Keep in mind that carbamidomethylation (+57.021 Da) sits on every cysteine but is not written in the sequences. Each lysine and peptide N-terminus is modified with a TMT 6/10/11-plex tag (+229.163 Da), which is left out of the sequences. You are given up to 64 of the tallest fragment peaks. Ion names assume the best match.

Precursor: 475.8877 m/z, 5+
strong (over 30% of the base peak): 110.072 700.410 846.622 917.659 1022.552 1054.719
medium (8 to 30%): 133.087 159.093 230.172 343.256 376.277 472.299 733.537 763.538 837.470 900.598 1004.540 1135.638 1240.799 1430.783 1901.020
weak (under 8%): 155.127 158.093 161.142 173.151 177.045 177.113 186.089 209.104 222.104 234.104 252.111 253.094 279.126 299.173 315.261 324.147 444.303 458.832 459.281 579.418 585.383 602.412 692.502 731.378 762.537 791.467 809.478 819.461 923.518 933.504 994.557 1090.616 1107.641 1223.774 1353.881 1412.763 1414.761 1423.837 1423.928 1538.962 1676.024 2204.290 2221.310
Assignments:
376.277,y1
733.537,y2
846.622,y3
917.659,y4
1054.719,y5
1240.799,y6
1353.881,y7
1538.962,y9
1676.024,y10
343.256,b1
472.299,b2
585.383,b3
700.410,b4
837.470,b5
1022.552,b7
1135.638,b8
1223.774,y6-NH3
819.461,b5-H2O
933.504,b6-H2O
1004.540,b7-H2O
315.261,a1
444.303,a2
809.478,a5
994.557,a7
1107.641,a8
158.093,internal-NA-CO
186.089,internal-NA
209.104,internal-HA
252.111,internal-HN
253.094,internal-DH
299.173,internal-NAL
324.147,internal-WH
110.072,imm H
159.093,imm W
230.172,cleaved tag
Assignment: IELDHNALWHALKK
Assignment confidence: high, 99%
Theoretical neutral mass: 2374.4094 Da | Mass error: -3.0 ppm | Share of listed intensity explained: 78% | Source protein: Large ribosomal subunit protein bL25 (rplY, Q0KEP9) | Observed mass: 2374.402 Da | Order not fixed by the main ion series: N6-A7

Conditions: The sample derives from Cupriavidus necator H16. Conditions of this sample: strain: H16; material: cells. The protease used was trypsin. The data come from Q Exactive. Processing: isotope clusters collapsed and converted to charge 1; other peaks left as measured.